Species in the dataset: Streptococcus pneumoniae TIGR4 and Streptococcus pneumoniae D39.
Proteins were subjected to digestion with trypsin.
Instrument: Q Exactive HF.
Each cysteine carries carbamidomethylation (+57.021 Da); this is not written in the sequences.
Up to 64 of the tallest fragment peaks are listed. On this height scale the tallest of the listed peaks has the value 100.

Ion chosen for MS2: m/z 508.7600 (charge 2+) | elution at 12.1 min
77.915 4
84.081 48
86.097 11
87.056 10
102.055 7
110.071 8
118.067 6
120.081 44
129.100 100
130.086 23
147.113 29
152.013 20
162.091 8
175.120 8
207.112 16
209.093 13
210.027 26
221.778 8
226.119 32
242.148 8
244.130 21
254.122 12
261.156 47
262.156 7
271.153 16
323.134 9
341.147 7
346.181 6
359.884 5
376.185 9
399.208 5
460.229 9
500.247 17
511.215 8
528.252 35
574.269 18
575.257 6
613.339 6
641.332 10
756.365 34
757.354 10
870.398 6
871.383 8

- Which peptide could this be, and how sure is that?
  NRQEIDNK
P(correct): 99%

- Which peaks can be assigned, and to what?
  K-NH3 immonium 84.081 | L/I immonium 86.097 | a1 87.056 | E immonium 102.055 | y1-NH3 130.086 | y1 147.113 | y2-NH3 244.130 | b2-NH3 254.122 | y2 261.156 | b2 271.153 | y3 376.185 | b3 399.208 | prec-NH3++ 500.247 | b4 528.252 | a5 613.339 | b5 641.332 | b6 756.365 | b7 870.398

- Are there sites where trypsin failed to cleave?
  Number missed: 1, directly after R2.

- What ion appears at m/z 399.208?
  It is b3 at m/z 399.208: the first 3 residues (NRQ), charge 1+.

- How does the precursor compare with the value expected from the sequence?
  The error is +0.8 ppm, given a calculated m/z of 508.7596.